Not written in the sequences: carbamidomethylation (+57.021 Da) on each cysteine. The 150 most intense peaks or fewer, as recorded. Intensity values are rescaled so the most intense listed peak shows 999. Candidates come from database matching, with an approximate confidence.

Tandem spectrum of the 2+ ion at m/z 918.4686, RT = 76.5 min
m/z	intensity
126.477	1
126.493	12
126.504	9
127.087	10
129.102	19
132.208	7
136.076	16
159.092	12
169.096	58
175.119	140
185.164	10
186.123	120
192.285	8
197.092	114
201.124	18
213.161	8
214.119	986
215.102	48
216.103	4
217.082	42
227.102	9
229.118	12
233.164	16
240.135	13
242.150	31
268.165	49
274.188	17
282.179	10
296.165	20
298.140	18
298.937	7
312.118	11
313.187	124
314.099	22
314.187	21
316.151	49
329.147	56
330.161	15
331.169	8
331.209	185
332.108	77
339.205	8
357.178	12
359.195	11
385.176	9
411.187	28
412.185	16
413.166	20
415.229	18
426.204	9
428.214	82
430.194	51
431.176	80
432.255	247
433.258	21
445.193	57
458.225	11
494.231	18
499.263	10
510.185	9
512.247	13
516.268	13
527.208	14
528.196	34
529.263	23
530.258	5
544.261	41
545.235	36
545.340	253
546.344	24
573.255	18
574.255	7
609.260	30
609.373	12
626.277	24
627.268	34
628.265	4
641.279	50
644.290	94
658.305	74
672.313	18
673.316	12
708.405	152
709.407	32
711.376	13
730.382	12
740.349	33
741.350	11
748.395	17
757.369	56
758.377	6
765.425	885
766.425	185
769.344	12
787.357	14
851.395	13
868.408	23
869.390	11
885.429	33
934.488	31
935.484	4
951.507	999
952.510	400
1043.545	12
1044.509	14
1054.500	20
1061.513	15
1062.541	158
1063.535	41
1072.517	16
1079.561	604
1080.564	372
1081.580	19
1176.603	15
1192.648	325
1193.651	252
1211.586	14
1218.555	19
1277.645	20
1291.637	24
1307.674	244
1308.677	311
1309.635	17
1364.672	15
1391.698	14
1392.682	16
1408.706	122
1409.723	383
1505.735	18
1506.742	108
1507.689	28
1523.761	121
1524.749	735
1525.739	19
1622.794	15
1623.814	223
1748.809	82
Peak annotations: [(175.119, "y1"), (274.188, "y2"), (331.209, "y3"), (432.255, "y4"), (545.340, "y5"), (708.405, "y6"), (765.425, "y7"), (951.507, "y8"), (1079.561, "y9"), (1192.648, "y10"), (1307.674, "y11"), (1523.761, "y13"), (214.119, "b2"), (313.187, "b3"), (428.214, "b4"), (529.263, "b5"), (644.290, "b6"), (757.369, "b7"), (885.429, "b8"), (1505.735, "b13"), (415.229, "y4-NH3"), (748.395, "y7-NH3"), (1062.541, "y9-NH3"), (1391.698, "y12-NH3"), (197.092, "b2-NH3"), (411.187, "b4-NH3"), (626.277, "b6-H2O"), (627.268, "b6-NH3"), (740.349, "b7-NH3"), (868.408, "b8-NH3"), (186.123, "a2"), (201.124, "int. DL-CO"), (215.102, "int. VD"), (217.082, "int. DT"), (229.118, "int. DL"), (242.150, "int. LQ"), (298.140, "int. VDT-H2O"), (314.099, "int. DTD-H2O"), (316.151, "int. VDT"), (329.147, "int. NVD"), (332.108, "int. DTD"), (357.178, "int. DLQ"), (430.194, "int. NVDT"), (431.176, "int. VDTD"), (445.193, "int. DTDL"), (458.225, "int. TDLQ"), (136.076, "Imm-Y"), (159.092, "Imm-W"), (216.103, "int. VD isotope"), (314.187, "b3 isotope"), (433.258, "y4 isotope"), (546.344, "y5 isotope"), (709.407, "y6 isotope"), (741.350, "b7-NH3 isotope"), (758.377, "b7 isotope"), (766.425, "y7 isotope"), (952.510, "y8 isotope"), (1063.535, "y9-NH3 isotope"), (1080.564, "y9 isotope"), (1193.651, "y10 isotope"), (1308.677, "y11 isotope")]
Ranking:
  VNVDTDLQWGYLTGVR [very high]
Mods: none; Error: +0.7 ppm; Matched intensity: 75%; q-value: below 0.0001; Taxon: Sordaria macrospora; Neutral mass: 1834.923 Da

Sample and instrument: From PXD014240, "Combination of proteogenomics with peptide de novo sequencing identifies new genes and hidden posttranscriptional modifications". The sample was prepared from Sordaria macrospora. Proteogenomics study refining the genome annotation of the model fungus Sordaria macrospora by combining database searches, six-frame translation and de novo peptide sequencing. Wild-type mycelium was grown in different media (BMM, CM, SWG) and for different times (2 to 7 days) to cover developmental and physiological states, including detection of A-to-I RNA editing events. Conditions of this sample: strain: R19027 (wild type); genotype: wild type; genome: PRJNA391581; material: mycelium; time: 7 days; medium: BMM liquid medium; method: trypsin digestion, pH 8. Digestion enzyme: trypsin.